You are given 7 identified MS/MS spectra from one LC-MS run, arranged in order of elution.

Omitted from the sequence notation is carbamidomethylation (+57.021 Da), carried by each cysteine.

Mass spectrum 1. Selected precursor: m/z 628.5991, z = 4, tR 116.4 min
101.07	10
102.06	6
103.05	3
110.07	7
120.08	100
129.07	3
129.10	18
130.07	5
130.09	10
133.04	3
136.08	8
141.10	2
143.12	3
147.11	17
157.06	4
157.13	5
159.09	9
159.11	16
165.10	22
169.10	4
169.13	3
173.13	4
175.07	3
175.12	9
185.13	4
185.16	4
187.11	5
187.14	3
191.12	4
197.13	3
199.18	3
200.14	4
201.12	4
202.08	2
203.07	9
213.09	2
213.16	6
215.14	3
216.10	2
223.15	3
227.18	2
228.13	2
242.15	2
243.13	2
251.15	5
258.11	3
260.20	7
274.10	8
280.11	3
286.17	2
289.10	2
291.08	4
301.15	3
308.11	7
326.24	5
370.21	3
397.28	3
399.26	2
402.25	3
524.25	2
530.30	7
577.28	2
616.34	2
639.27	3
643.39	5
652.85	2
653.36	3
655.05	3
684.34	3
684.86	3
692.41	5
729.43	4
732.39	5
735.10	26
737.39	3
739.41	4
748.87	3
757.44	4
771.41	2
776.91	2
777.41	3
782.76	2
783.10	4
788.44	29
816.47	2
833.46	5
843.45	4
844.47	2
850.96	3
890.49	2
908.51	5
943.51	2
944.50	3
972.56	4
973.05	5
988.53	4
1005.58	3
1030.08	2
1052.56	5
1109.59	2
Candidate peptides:
  FCQLLWRPRPPTLLSQEQIK selected as M+1 [90%]
Mods: only the fixed ones; Cleavages seen: 9 of 19
Fragment ions: imm(Q) = 101.07 | imm(E) = 102.06 | imm(F) = 120.08 | y1-H2O = 129.10 | y1-NH3 = 130.09 | imm(C(cam)) = 133.04 | y1 = 147.11 | imm(W) = 159.09 | int(LS-CO) = 173.13 | int(TL-CO) = 187.14 | int(TL-H2O) = 197.13 | int(LL-CO) = 199.18 | int(LS) = 201.12 | int(TL) = 215.14 | int(SQ) = 216.10 | int(LL) = 227.18 | int(QL) = 242.15 | int(QE) = 258.11 | y2 = 260.20 | a2 = 280.11 | int(CQ) = 289.10 | b2 = 308.11 | y9²⁺ = 530.30 | y17³⁺ = 692.41 | y6 = 732.39 | y18³⁺ = 735.10 | b12²⁺ = 776.91 | b12²⁺ M+1 = 777.41 | y19³⁺ = 788.44 | b13²⁺ = 833.46 | y16-H2O²⁺ = 972.56 | y16-NH3²⁺ = 973.05 | b16-H2O²⁺ = 988.53

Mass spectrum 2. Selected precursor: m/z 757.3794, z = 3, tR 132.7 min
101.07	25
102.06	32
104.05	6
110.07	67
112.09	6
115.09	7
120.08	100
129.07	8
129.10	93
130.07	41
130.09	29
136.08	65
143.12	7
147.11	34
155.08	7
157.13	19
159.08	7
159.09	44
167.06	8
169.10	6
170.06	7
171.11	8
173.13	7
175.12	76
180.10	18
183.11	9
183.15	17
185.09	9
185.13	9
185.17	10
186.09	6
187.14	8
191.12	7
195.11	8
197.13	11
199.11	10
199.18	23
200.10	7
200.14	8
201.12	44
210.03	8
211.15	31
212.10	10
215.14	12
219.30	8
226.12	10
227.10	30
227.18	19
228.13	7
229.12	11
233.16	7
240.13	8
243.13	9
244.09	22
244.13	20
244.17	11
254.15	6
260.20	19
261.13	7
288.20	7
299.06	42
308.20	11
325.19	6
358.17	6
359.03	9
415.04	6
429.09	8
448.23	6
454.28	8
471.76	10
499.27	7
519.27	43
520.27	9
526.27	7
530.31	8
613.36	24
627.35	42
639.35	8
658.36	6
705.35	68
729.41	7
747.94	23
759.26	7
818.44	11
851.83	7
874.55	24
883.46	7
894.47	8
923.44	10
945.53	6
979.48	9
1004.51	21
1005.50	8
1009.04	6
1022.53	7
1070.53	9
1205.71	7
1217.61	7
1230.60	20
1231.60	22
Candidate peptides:
  DKNPAAQQVSPEWIWACIR selected as M+1 [90%]
Mods: only the fixed ones; Cleavages seen: 11 of 18
Fragment ions: imm(Q) = 101.07 | imm(E) = 102.06 | imm(R-NH3) = 112.09 | imm(W) = 159.09 | y1 = 175.12 | b2-H2O = 226.12 | b2-NH3 = 227.10 | int(PAA) = 240.13 | b2 = 244.13 | y2 = 288.20 | b3 = 358.17 | y3 = 448.23 | y4 = 519.27 | b10²⁺ = 520.27 | b5 = 526.27 | y5 = 705.35 | y6 = 818.44 | y7 = 1004.51 | y9 = 1230.60 | y9 M+1 = 1231.60

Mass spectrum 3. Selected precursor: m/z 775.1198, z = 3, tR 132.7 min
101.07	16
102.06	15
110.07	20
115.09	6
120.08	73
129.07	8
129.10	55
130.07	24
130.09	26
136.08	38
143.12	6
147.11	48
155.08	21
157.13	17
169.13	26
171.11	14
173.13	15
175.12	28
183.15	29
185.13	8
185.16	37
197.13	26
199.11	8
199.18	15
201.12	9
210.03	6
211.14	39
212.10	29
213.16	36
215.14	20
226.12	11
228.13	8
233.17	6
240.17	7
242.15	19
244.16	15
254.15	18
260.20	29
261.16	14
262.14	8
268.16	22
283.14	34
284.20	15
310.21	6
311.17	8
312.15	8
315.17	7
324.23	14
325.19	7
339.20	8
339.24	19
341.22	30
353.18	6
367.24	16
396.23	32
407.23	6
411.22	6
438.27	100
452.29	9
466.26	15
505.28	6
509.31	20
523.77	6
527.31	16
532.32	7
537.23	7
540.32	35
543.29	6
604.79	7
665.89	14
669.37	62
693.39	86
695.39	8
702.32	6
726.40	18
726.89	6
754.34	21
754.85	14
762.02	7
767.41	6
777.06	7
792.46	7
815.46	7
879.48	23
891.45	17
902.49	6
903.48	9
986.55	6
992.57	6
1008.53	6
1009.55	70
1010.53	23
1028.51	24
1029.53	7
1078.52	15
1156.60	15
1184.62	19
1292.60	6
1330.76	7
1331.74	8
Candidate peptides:
  VLAATAPTPGIPILQSVPSAPPPK selected as M+1 [90%]
Mods: none; Cleavages seen: 12 of 23
Fragment ions: imm(Q) = 101.07 | y1-H2O = 129.10 | y1-NH3 = 130.09 | y1 = 147.11 | y3²⁺ = 171.11 | a2 = 185.16 | b2 = 213.16 | y2 = 244.16 | int(PGI) = 268.16 | b3 = 284.20 | int(QSV) = 315.17 | int(IPI) = 324.23 | y3 = 341.22 | int(PTPG) = 353.18 | y4 = 438.27 | int(PILQ) = 452.29 | int(PTPGI) = 466.26 | y5 = 509.31 | b6 = 527.31 | y13²⁺ = 665.89 | y7 = 693.39 | y8 = 792.46 | b10 = 879.48 | b11 = 992.57 | y13 = 1330.76

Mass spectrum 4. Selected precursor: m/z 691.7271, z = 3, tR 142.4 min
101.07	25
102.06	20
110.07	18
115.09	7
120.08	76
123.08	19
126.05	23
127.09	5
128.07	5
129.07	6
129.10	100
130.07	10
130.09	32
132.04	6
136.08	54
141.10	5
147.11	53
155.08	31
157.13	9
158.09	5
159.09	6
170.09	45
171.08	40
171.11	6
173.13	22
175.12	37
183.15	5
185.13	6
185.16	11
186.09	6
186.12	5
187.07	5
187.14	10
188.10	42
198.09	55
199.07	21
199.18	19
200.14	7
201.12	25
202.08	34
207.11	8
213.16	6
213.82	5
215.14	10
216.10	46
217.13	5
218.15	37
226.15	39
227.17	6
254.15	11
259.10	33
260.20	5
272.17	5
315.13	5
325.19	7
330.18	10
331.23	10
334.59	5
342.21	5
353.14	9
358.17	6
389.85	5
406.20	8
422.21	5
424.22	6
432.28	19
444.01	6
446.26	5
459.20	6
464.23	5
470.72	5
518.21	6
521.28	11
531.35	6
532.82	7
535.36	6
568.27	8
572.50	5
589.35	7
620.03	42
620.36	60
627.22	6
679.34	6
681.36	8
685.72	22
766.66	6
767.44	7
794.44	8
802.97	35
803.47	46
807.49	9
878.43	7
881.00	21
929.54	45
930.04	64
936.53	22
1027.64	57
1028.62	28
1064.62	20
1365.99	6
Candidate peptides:
  QSPGVANELLKEYLVTLAK [98%]
Mods: none; Cleavages seen: 13 of 18
Fragment ions: a1 = 101.07 | imm(E) = 102.06 | y1-H2O = 129.10 | y1-NH3 = 130.09 | imm(Y) = 136.08 | y1 = 147.11 | a2 = 188.10 | b2-H2O = 198.09 | b2-NH3 = 199.07 | y2-H2O = 200.14 | y2-NH3 = 201.12 | b2 = 216.10 | y2 = 218.15 | int(PGV) = 254.15 | int(ANE) = 315.13 | int(PGVA) = 325.19 | y3 = 331.23 | b4-NH3 = 353.14 | int(EYL) = 406.20 | y4 = 432.28 | y5 = 531.35 | y9²⁺ = 532.82 | int(PGVANE) = 568.27 | y10²⁺ = 589.35 | y17³⁺ = 620.03 | y17³⁺ M+1 = 620.36 | p-H2O³⁺ = 685.72 | y13²⁺ = 767.44 | y14-NH3²⁺ = 794.44 | y14²⁺ = 802.97 | y14²⁺ M+1 = 803.47 | y7 = 807.49 | b9-H2O = 878.43 | y16²⁺ = 881.00 | y17²⁺ = 929.54 | y17²⁺ M+1 = 930.04 | y8 = 936.53 | y9 = 1064.62

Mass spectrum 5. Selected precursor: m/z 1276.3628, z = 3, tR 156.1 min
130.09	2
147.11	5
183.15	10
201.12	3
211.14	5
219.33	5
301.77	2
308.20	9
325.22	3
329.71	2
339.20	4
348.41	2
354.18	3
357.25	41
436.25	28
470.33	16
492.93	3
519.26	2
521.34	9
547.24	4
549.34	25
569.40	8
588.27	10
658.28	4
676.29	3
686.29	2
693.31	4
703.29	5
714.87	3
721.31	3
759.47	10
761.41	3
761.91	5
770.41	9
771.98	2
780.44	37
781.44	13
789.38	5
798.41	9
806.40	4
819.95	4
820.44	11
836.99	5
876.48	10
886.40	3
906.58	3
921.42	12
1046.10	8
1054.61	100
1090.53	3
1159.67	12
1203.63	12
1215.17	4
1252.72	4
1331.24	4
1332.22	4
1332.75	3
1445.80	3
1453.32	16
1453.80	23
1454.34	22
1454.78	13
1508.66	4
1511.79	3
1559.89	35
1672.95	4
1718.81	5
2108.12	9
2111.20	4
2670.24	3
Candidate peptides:
  LSSSFGNLDPFGTGQPLPPLQIPQQTAQHSIVLPLK selected as M+1 [90%]
Mods: none; Cleavages seen: 14 of 35
Fragment ions: y1-NH3 = 130.09 | y1 = 147.11 | int(PL-CO) = 183.15 | b2 = 201.12 | int(PL) = 211.14 | int(PLP) = 308.20 | int(QPL) = 339.20 | int(PQQ) = 354.18 | y3 = 357.25 | int(QPLP) = 436.25 | y4 = 470.33 | int(PPLQI) = 549.34 | y5 = 569.40 | int(PFGTGQ) = 588.27 | b7-NH3 = 676.29 | b7 = 693.31 | y14²⁺ = 780.44 | b8-NH3 = 789.38 | b8 = 806.40 | y15²⁺ = 836.99 | y8 = 906.58 | b9 = 921.42 | y19-NH3²⁺ = 1046.10 | y19²⁺ = 1054.61 | y21²⁺ = 1159.67 | y22-NH3²⁺ = 1215.17 | y25²⁺ = 1331.24 | y13-NH3 = 1445.80 | y27²⁺ = 1453.32 | y14 = 1559.89 | y15 = 1672.95 | b17 = 1718.81

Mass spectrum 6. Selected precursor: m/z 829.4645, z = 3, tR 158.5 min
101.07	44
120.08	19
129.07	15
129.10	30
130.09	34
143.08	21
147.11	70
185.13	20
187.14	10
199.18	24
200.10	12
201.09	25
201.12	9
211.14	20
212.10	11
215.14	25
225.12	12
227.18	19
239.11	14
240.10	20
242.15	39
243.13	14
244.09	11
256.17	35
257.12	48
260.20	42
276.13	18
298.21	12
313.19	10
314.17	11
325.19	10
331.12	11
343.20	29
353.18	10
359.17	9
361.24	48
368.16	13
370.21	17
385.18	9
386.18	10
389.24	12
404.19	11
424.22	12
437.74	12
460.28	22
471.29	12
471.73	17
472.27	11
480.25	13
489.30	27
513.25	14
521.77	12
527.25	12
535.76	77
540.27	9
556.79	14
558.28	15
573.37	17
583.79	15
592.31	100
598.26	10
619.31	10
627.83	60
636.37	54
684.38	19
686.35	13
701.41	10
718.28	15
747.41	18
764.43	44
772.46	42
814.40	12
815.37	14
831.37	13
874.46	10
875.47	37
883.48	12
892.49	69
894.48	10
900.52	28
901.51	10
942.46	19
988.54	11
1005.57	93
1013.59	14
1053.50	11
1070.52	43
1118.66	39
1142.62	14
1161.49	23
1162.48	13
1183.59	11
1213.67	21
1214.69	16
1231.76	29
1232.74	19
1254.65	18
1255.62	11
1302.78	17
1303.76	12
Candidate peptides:
  AALSSQQQQQLALLLQQFQTLK selected as M+1 [90%]
Mods: none; Cleavages seen: 18 of 21
Fragment ions: imm(Q) = 101.07 | imm(F) = 120.08 | y1-H2O = 129.10 | y1-NH3 = 130.09 | b2 = 143.08 | y1 = 147.11 | int(AL) = 185.13 | int(TL-CO) = 187.14 | int(LL-CO) = 199.18 | int(LS) = 201.12 | int(TL) = 215.14 | int(LL) = 227.18 | int(QL) = 242.15 | b3 = 256.17 | int(QQ) = 257.12 | y2 = 260.20 | int(QF) = 276.13 | int(LAL) = 298.21 | int(QLA) = 313.19 | b4-H2O = 325.19 | b4 = 343.20 | y3 = 361.24 | int(QQL) = 370.21 | int(QQQ) = 385.18 | int(QQF) = 404.19 | y7-H2O²⁺ = 437.74 | y4-H2O = 471.29 | y4-NH3 = 472.27 | y4 = 489.30 | b6-H2O = 540.27 | b6 = 558.28 | y5 = 636.37 | b7 = 686.35 | y6-NH3 = 747.41 | y6 = 764.43 | y13²⁺ = 772.46 | y7-NH3 = 875.47 | y7 = 892.49 | y15²⁺ = 900.52 | b9 = 942.46 | y8-NH3 = 988.54 | y8 = 1005.57 | b10-NH3 = 1053.50 | b10 = 1070.52 | y9 = 1118.66 | b11 = 1183.59 | b12 = 1254.65 | y11 = 1302.78

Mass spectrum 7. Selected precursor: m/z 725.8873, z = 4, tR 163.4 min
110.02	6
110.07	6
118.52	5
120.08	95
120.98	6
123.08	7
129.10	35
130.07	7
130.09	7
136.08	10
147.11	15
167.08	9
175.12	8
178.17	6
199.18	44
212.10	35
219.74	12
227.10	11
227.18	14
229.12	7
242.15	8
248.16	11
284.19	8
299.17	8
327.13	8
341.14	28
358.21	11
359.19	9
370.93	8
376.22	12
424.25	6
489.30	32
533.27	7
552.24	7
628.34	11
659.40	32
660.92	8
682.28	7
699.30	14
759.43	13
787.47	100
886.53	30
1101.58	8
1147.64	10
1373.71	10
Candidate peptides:
  LLGFGSALLDNVDPNPENFVGAGIIQTK selected as M+1 [90%]
Mods: none; Cleavages seen: 13 of 27
Fragment ions: imm(F) = 120.08 | y1-H2O = 129.10 | y1-NH3 = 130.09 | y1 = 147.11 | a2 = 199.18 | int(PN) = 212.10 | int(PE) = 227.10 | b2 = 227.18 | int(LD) = 229.12 | int(IQ) = 242.15 | y2 = 248.16 | b3 = 284.19 | int(GAGI) = 299.17 | int(DPN) = 327.13 | int(NPE) = 341.14 | y3-H2O = 358.21 | y3-NH3 = 359.19 | y3 = 376.22 | y4 = 489.30 | int(PNPEN) = 552.24 | b7-H2O = 628.34 | y6 = 659.40 | int(PNPENF) = 699.30 | b8 = 759.43 | y8 = 787.47 | y9 = 886.53 | b11 = 1101.58 | y11 = 1147.64 | y13 = 1373.71

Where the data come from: This sample is of Homo sapiens origin. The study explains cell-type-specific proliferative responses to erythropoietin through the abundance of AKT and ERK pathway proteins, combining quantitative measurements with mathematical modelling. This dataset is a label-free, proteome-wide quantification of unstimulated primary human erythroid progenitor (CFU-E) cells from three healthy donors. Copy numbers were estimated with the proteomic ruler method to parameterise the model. Recorded for this sample: strain: primary erythroid progenitor (CFU-E) cells; material: whole cell lysate; clinical group: healthy donor; treatment: unstimulated, growth factor deprived; method: label-free LC-MS/MS, Q Exactive. The proteins had been digested by trypsin. The spectra were recorded with HCD fragmentation.